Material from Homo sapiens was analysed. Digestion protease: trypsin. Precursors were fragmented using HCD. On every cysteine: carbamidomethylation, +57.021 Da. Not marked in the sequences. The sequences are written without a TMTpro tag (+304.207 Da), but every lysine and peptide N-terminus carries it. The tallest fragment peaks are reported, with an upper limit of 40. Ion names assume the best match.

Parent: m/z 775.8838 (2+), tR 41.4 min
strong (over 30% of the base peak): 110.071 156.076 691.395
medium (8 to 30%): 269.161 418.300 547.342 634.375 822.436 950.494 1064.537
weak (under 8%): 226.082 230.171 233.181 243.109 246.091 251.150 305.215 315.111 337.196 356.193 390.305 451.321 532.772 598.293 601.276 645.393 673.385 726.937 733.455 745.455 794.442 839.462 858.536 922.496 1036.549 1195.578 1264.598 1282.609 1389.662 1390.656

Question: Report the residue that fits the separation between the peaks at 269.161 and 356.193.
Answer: It works out to 87.032, which fits serine (S) (residue mass 87.032).

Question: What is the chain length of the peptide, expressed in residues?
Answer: Residues: 11.

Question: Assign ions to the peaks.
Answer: 110.071 -> imm(H), 156.076 -> y1, 243.109 -> QN internal, 246.091 -> NM internal, 251.150 -> y2-H2O, 269.161 -> y2, 305.215 -> cleaved tag, 356.193 -> y3, 390.305 -> a1, 418.300 -> b1, 547.342 -> b2, 601.276 -> y5, 634.375 -> b3, 673.385 -> b4-H2O, 691.395 -> b4, 794.442 -> a5, 822.436 -> b5, 922.496 -> a6, 950.494 -> b6, 1036.549 -> a7, 1064.537 -> b7, 1195.578 -> b8, 1264.598 -> b9-H2O, 1282.609 -> b9

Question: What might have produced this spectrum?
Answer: LESGMQNMSIH
Certainty: 0.99

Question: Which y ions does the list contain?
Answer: y1, y2, y3 and y5.

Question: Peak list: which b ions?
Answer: b1, b2, b3, b4, b5, b6, b7, b8 and b9.